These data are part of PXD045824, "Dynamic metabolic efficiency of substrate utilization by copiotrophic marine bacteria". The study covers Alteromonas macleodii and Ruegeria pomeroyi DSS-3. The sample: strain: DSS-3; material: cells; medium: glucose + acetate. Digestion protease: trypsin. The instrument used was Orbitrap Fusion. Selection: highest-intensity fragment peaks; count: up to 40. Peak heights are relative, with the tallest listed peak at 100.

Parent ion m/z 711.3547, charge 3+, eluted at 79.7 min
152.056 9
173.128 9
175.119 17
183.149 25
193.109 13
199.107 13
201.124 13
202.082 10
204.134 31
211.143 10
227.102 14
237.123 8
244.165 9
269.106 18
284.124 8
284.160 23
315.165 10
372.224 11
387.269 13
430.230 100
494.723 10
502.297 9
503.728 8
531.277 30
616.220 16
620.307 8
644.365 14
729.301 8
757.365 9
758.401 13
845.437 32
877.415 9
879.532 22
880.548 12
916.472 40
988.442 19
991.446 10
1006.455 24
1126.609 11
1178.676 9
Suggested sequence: ISTLGM[Oxidation]GENSPIASNLTPEGK
Estimated confidence: 0.99
Elemental formula: C89H150N24O34S; Calculated monoisotopic mass: 2131.0467 Da; Precursor mass error: -2.1 ppm; Matched intensity: 66%; Backbone bonds with an ion: 9 of 20; Protein match: OmpA domain protein (SPO3576, Q5LMI7); Position in protein: 187-207; Organism: Ruegeria pomeroyi
Peaks accounted for:
204.13  y2
430.23  y4
531.28  y5
644.37  y6
758.40  y7
845.44  y8
916.47  y9
1126.61  y11
201.12  b2
1006.46  b10
315.17  y3-H2O
284.16  b3-H2O
988.44  b10-H2O
173.13  a2
183.15  int PI-CO
199.11  int TP
202.08  int NS
211.14  int PI
227.10  int PE
284.12  int PEG